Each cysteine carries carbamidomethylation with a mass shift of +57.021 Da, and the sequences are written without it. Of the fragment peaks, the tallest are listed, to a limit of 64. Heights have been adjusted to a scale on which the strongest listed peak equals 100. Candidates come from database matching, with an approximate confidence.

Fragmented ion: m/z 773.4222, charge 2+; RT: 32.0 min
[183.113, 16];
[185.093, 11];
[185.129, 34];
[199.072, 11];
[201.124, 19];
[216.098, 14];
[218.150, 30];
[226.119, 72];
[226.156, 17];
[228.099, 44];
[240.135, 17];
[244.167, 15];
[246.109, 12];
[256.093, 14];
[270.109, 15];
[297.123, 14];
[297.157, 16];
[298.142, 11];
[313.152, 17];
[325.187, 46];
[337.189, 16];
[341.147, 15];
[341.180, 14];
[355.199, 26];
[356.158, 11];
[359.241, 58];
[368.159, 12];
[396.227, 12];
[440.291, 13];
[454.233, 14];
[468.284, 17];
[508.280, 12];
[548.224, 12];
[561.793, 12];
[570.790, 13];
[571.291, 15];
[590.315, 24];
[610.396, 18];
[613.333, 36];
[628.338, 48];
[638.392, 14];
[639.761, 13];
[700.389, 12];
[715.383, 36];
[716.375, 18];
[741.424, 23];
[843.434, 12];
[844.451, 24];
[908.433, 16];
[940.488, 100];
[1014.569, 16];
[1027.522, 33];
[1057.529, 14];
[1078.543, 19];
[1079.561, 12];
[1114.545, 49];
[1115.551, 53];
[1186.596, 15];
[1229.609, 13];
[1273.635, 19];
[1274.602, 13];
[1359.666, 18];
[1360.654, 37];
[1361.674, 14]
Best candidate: not identified
Observed mass: 1544.830 Da

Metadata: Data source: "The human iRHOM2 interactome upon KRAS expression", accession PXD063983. Sample origin: Homo sapiens. Sample conditions: material: cells (anti-HA immunoprecipitate); genotype: HA-iRhom2 wild type; treatment: KRAS G12V expression; medium: DMEM high glucose with 10% FBS; extract: anti-HA pull-down, on-bead tryptic digest. Enzymatic digestion was performed using trypsin. Setup: Q Exactive, HCD.